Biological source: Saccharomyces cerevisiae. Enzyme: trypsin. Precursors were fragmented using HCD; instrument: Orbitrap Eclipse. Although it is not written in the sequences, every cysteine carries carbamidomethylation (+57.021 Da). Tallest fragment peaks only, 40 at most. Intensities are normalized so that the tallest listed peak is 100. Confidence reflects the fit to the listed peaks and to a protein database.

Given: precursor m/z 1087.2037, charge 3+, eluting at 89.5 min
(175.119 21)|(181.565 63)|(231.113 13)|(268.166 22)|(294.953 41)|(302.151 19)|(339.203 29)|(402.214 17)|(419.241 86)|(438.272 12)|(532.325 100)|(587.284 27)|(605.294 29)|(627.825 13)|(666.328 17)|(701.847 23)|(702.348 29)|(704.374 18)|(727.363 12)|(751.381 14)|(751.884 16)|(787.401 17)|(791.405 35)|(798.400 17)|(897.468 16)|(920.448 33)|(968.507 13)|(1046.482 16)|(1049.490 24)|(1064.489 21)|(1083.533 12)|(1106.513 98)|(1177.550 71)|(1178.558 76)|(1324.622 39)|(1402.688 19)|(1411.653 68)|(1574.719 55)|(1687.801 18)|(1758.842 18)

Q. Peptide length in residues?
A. A total of 31 residues.

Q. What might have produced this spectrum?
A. FTAPTSPSTSSPK(ac)AVALYSFAGEESGDLPFR
Est. probability: 99%

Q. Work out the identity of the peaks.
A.
* 175.119 = y1
* 231.113 = b2-H2O
* 268.166 = int(PK(ac))
* 302.151 = b3-H2O
* 339.203 = int(PK(ac)A)
* 402.214 = y3-NH3
* 419.241 = y3
* 438.272 = int(PK(ac)AV)
* 532.325 = y4
* 587.284 = b6-H2O
* 605.294 = b6
* 666.328 = b13^2
* 701.847 = b14^2
* 702.348 = b7
* 704.374 = y6
* 751.381 = b15^2
* 751.884 = b15^2 M+1
* 791.405 = y7
* 920.448 = y8
* 1046.482 = b11-H2O
* 1049.490 = y9
* 1064.489 = b11
* 1106.513 = y10
* 1177.550 = y11
* 1178.558 = y11 M+1
* 1324.622 = y12
* 1402.688 = b14
* 1411.653 = y13
* 1574.719 = y14
* 1687.801 = y15
* 1758.842 = y16